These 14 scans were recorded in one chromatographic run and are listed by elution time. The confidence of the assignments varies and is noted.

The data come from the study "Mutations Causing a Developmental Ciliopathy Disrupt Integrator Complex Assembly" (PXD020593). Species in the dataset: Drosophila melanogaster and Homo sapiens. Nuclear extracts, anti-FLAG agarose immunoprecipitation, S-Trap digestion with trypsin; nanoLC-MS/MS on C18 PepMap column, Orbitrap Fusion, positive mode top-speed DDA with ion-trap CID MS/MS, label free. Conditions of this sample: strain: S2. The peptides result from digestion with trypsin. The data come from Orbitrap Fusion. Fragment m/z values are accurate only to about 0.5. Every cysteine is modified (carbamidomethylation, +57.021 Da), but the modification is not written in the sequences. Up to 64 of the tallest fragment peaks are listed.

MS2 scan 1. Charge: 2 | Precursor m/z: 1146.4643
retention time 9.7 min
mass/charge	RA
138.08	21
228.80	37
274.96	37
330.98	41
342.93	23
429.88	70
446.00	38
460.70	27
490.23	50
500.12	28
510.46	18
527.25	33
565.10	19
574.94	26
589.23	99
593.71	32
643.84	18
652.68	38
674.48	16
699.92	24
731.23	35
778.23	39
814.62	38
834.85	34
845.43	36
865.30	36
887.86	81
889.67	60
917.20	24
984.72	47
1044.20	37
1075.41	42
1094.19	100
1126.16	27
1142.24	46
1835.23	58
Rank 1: none found
Observed mass: 2290.914 Da

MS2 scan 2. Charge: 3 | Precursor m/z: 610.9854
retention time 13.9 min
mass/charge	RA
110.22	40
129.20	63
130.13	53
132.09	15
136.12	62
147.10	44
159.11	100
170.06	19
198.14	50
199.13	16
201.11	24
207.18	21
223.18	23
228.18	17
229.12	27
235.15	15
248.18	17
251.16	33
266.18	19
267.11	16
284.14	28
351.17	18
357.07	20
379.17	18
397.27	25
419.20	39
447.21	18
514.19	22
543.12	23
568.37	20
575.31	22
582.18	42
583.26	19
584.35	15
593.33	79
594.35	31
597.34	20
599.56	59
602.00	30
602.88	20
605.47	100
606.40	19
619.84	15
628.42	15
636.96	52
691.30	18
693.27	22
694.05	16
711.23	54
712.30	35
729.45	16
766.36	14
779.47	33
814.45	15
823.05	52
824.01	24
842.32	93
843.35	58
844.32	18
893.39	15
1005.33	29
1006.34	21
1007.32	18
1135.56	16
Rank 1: WSTALHGQYGHPVLHK (prob. 0.99)
Monoisotopic mass: 1829.9325 Da
Cleavages seen: 9 of 15
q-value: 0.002
Observed mass: 1829.934 Da
Peak annotations: 110.22 [H immonium] | 129.20 [y1-H2O] | 136.12 [Y immonium] | 147.10 [y1] | 159.11 [W immonium] | 266.18 [y2-H2O] | 284.14 [y2] | 357.07 [b3-H2O] | 379.17 [y3-H2O or y10(3+)] | 397.27 [y3] | 568.37 [y10(2+)] | 575.31 [y5-H2O] | 593.33 [y5] | 594.35 [y5+i] | 619.84 [b11(2+)] | 636.96 [y11(2+)] | 693.27 [y12(2+)] | 779.47 [y14(2+)] | 823.05 [y15(2+)] | 1135.56 [y10]

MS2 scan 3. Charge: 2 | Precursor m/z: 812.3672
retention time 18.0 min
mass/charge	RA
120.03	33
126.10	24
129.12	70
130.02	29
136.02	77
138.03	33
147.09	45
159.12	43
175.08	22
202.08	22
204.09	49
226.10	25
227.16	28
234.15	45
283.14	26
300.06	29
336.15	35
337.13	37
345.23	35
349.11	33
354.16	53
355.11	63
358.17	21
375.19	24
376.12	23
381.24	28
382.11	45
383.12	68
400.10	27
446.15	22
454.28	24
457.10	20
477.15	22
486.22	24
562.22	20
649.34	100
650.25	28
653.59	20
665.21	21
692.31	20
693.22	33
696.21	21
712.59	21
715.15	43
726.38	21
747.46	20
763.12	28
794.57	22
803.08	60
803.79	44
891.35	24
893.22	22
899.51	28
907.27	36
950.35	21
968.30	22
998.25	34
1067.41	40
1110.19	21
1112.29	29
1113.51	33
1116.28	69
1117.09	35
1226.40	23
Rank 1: no confident match
Observed mass: 1622.720 Da

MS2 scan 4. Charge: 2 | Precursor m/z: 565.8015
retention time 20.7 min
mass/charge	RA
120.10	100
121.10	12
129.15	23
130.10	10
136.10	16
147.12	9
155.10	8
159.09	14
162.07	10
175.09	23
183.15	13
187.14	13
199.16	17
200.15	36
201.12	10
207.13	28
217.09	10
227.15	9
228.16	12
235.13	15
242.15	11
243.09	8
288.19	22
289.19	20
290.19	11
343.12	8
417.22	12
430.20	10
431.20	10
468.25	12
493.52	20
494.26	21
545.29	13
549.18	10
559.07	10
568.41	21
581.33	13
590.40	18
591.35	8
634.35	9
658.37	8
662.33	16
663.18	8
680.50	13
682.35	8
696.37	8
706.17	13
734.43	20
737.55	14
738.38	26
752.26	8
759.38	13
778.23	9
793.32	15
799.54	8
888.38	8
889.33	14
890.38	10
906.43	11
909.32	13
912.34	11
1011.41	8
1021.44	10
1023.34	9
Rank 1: none found
Observed mass: 1129.588 Da

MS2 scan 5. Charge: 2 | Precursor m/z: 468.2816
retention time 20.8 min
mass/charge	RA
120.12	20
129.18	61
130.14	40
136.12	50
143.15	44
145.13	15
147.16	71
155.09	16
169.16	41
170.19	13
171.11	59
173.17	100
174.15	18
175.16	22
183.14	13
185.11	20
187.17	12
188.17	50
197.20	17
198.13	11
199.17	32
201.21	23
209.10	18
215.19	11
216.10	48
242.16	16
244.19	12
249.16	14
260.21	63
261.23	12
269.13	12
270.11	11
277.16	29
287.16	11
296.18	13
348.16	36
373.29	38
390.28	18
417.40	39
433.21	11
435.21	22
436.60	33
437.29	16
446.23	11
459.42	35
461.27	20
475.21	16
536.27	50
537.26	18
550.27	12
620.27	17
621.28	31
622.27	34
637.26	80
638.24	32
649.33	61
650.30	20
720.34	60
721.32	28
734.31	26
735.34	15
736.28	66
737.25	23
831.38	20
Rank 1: NTALYILK (prob. 0.95)
Monoisotopic mass: 934.5488 Da
Cleavages seen: 6 of 7
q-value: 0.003
Observed mass: 934.549 Da
Peak annotations: 129.18 [y1-H2O] | 136.12 [Y immonium] | 147.16 [y1] | 188.17 [a2] | 216.10 [b2] | 242.16 [y2-H2O] | 260.21 [y2] | 269.13 [b3-H2O] | 287.16 [b3] | 373.29 [y3] | 459.42 [precursor-H2O(2+)] | 536.27 [y4] | 537.26 [y4+i] | 649.33 [y5] | 650.30 [y5+i] | 720.34 [y6] | 721.32 [y6+i]

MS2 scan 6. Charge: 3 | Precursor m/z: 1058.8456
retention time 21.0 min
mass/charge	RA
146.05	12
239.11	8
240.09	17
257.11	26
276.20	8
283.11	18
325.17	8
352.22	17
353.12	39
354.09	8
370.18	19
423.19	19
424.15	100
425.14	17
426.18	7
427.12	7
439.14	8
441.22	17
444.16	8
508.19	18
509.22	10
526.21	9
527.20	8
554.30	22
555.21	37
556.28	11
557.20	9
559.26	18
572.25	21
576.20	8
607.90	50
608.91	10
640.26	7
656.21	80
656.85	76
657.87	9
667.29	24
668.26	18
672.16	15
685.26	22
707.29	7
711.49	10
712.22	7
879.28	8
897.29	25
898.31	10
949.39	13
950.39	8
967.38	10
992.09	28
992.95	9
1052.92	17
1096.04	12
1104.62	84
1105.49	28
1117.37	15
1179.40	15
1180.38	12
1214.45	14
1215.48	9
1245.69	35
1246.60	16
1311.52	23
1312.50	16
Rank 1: QQLAMLPGQPGAPSGSGSAQPPPGQQMHYTR (prob. 0.90)
Monoisotopic mass: 3173.5135 Da
Cleavages seen: 14 of 30
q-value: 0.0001
Observed mass: 3173.515 Da
Peak annotations: 239.11 [b2-H2O] | 240.09 [b2-NH3] | 257.11 [b2] | 276.20 [y2] | 352.22 [b3-H2O] | 353.12 [b3-NH3] | 354.09 [b3-NH3+i] | 370.18 [b3] | 423.19 [b4-H2O] | 424.15 [b4-NH3] | 425.14 [b4-NH3+i] | 439.14 [y3] | 441.22 [b4] | 554.30 [b5-H2O] | 555.21 [b5-NH3] | 556.28 [b5-NH3+i] | 559.26 [y4-NH3 or y9(2+)] | 572.25 [b5] | 576.20 [y4] | 607.90 [y10(2+)] | 667.29 [b6-H2O] | 685.26 [b6] | 707.29 [y5] | 949.39 [b9-H2O] | 950.39 [b9-H2O+i] | 967.38 [b9] | 992.09 [y19(2+)] | 1052.92 [precursor-H2O(3+)] | 1104.62 [y22(2+)] | 1117.37 [y9] | 1214.45 [y10] | 1215.48 [y10+i] | 1245.69 [y25(2+)] | 1311.52 [y11] | 1312.50 [y11+i]

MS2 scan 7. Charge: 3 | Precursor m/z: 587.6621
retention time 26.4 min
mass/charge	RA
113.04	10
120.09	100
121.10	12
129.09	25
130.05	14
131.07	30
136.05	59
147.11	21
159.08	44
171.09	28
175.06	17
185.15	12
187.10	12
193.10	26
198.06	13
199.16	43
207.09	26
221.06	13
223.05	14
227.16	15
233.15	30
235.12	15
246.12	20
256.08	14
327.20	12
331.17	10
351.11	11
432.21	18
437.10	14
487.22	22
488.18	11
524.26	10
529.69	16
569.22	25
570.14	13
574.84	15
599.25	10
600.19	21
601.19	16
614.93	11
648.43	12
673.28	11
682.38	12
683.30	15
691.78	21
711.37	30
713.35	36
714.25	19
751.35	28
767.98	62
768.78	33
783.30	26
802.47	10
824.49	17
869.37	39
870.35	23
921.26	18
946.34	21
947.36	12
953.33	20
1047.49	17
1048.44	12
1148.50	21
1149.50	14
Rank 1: LLLGERPSPSFFIER (prob. 0.60)
Observed mass: 1759.964 Da
Peak annotations: 120.09 [F immonium] | 175.06 [y1] | 199.16 [a2] | 227.16 [b2] | 599.25 [b11(2+)] | 682.38 [b6] | 683.30 [y11(2+)] | 711.37 [y5] | 767.98 [y13(2+)] | 824.49 [y14(2+)]

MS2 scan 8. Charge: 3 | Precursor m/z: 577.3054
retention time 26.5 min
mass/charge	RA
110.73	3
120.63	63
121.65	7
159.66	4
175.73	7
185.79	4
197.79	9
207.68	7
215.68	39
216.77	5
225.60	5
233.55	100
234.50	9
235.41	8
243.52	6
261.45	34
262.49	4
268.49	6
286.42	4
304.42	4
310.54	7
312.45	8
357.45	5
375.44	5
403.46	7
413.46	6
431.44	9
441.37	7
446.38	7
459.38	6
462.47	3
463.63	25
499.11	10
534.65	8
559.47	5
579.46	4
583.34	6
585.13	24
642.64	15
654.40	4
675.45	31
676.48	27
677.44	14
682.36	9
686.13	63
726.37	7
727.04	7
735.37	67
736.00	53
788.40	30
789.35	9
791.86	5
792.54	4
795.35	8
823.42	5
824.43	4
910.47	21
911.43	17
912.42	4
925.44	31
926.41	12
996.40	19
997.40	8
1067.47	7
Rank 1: unassigned
Observed mass: 1728.894 Da

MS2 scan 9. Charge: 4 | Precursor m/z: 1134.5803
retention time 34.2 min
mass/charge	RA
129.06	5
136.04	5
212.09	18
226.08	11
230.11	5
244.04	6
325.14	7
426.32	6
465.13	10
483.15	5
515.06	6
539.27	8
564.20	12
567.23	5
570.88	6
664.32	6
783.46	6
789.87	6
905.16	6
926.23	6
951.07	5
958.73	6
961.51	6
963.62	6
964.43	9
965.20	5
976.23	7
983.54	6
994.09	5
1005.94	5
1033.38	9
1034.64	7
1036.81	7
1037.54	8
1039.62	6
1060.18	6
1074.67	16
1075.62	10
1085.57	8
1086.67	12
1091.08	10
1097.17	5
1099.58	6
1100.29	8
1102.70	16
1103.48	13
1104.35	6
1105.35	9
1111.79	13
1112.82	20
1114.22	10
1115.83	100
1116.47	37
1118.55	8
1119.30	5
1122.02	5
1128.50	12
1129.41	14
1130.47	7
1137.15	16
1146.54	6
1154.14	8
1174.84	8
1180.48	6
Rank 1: no confident match
Observed mass: 4534.292 Da

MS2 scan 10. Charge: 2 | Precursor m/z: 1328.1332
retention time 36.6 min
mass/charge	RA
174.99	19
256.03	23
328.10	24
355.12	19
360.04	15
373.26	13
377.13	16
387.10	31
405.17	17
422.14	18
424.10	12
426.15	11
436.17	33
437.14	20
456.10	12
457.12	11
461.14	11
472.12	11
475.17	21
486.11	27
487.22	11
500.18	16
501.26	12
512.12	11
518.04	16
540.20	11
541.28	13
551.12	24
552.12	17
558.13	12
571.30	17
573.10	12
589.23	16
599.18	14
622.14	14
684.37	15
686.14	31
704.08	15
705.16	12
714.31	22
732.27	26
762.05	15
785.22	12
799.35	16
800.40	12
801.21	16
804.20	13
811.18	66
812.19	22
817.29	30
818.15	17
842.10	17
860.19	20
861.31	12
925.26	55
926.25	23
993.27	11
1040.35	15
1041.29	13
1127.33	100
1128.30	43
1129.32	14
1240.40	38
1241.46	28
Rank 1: VTATMLDAGITDLIISDNPYDCTR (prob. 0.99)
Monoisotopic mass: 2654.2568 Da
Cleavages seen: 10 of 23
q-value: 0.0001
Observed mass: 2654.252 Da
Peak annotations: 174.99 [y1] | 355.12 [b4-H2O] | 436.17 [y3] | 486.11 [b5-H2O] | 487.22 [b5-H2O+i] | 551.12 [y4] | 589.23 [a6] | 599.18 [b6-H2O] | 714.31 [b7-H2O or y5] | 732.27 [b7] | 785.22 [b8-H2O] | 811.18 [y6] | 812.19 [y6+i] | 860.19 [b9] | 861.31 [b9+i] | 925.26 [y7] | 926.25 [y7+i] | 1040.35 [y8] | 1127.33 [y9] | 1128.30 [y9+i] | 1240.40 [y10] | 1241.46 [y10+i]

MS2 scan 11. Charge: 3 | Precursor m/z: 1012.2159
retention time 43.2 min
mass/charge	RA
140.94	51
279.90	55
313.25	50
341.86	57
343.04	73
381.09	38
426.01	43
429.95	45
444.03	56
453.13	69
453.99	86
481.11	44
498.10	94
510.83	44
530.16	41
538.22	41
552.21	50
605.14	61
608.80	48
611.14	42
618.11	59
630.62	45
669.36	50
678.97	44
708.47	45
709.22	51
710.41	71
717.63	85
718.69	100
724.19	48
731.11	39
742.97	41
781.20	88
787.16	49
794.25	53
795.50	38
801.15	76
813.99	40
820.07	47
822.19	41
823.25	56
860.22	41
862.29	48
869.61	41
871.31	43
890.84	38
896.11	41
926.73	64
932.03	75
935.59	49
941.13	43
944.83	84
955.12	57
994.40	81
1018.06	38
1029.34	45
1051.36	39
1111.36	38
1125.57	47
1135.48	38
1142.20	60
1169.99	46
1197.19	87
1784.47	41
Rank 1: unknown
Observed mass: 3033.626 Da

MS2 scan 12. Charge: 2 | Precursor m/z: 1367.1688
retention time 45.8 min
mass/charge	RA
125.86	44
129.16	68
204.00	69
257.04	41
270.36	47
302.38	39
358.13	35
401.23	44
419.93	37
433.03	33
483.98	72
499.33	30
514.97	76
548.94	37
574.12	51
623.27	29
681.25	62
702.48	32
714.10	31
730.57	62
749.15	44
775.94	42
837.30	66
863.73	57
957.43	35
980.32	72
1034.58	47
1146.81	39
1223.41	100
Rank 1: no peptide assigned
Observed mass: 2732.323 Da

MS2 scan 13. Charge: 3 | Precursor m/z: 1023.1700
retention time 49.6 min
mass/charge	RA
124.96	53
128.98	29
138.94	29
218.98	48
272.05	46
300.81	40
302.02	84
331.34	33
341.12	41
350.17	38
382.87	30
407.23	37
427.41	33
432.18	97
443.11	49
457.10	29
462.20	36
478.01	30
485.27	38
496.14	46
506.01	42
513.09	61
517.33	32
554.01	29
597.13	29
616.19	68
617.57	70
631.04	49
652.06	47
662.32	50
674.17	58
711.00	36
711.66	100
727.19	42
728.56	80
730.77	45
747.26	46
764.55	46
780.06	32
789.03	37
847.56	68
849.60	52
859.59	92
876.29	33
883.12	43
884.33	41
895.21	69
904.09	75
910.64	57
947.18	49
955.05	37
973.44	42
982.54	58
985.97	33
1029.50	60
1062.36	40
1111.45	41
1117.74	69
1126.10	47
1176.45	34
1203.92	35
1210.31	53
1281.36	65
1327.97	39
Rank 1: no peptide assigned
Observed mass: 3066.488 Da

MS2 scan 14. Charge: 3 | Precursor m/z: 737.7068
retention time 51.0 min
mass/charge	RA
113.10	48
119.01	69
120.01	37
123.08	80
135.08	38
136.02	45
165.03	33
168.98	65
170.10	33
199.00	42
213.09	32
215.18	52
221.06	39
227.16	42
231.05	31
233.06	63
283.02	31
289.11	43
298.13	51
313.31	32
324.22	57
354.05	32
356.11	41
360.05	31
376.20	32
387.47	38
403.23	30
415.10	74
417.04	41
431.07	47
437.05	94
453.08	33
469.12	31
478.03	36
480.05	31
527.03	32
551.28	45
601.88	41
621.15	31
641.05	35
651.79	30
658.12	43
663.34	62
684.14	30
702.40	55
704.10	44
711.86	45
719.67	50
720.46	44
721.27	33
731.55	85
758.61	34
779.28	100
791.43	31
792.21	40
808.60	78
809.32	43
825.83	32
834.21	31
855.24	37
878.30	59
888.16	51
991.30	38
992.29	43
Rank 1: no reliable match
Observed mass: 2210.099 Da